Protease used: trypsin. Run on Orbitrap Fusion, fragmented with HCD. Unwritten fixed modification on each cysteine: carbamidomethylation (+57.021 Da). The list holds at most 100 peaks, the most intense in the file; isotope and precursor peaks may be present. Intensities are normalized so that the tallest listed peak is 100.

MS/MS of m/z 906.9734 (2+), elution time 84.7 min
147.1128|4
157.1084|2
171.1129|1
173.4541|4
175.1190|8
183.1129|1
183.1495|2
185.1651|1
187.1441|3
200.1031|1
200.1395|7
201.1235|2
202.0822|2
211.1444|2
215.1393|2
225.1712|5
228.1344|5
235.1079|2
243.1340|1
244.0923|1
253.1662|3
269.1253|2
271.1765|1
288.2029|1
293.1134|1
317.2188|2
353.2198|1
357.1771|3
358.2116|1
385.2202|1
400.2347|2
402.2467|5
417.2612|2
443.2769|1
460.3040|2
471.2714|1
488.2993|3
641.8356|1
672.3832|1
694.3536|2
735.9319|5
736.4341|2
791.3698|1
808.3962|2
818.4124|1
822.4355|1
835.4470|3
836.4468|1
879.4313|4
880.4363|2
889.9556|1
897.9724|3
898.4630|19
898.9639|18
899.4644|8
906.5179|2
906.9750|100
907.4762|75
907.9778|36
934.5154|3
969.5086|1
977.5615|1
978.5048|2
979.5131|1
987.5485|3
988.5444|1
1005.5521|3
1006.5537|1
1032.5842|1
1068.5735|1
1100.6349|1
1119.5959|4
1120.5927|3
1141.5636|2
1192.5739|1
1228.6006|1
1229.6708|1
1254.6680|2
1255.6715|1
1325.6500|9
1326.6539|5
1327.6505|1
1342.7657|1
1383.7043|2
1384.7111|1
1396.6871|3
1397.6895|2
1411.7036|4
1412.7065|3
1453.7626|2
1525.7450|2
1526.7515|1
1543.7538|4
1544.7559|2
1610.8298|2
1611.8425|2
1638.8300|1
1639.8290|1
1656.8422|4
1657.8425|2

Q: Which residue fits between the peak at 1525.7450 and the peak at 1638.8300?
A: A difference of 113.0850 is observed; it matches leucine or isoleucine (L/I), residue mass 113.0841.

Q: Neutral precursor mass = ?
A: Applying (m/z − 1.00728) × 2 yields 1811.932 Da.

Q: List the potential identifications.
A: RLFAPSYVANYENLR [almost certain, 99%]

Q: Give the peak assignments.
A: 175.1190 y1+ | 288.2029 y2+ | 402.2467 y3+ | 694.3536 y5+ | 808.3962 y6+ | 879.4313 y7+ | 978.5048 y8+ | 1141.5636 y9+ | 1228.6006 y10+ | 1325.6500 y11+ | 1396.6871 y12+ | 1543.7538 y13+ | 1656.8422 y14+ | 417.2612 b3+ | 488.2993 b4+ | 672.3832 b6+ | 835.4470 b7+ | 934.5154 b8+ | 1005.5521 b9+ | 1119.5959 b10+ | 641.8356 b11++ | 1411.7036 b12+ | 1525.7450 b13+ | 1638.8300 b14+ | 157.1084 y1-H2O+ | 271.1765 y2-NH3+ | 385.2202 y3-NH3+ | 791.3698 y6-NH3+ | 253.1662 b2-NH3+ | 400.2347 b3-NH3+ | 471.2714 b4-NH3+ | 987.5485 b9-H2O+ | 460.3040 a4+ | 906.5179 a8+ | 977.5615 a9+ | 1383.7043 a12+ | 1610.8298 a14+ | 897.9724 prec-H2O++ | 898.4630 prec-NH3++ | 906.9750 prec++ | 171.1129 int(VA) | 200.1395 int(NL-CO) | 228.1344 int(NL) | 244.0923 int(EN) | 293.1134 int(YE) | 357.1771 int(ENL) | 836.4468 b7+ M+1 | 880.4363 y7+ M+1 | 898.9639 prec-NH3++ M+1 | 899.4644 prec-NH3++ M+2 | 907.4762 prec++ M+1 | 907.9778 prec++ M+2 | 979.5131 y8+ M+1 | 988.5444 b9-H2O+ M+1 | 1006.5537 b9+ M+1 | 1120.5927 b10+ M+1 | 1326.6539 y11+ M+1 | 1327.6505 y11+ M+2 | 1384.7111 a12+ M+1 | 1397.6895 y12+ M+1 | 1412.7065 b12+ M+1 | 1526.7515 b13+ M+1 | 1544.7559 y13+ M+1 | 1611.8425 a14+ M+1 | 1639.8290 b14+ M+1 | 1657.8425 y14+ M+1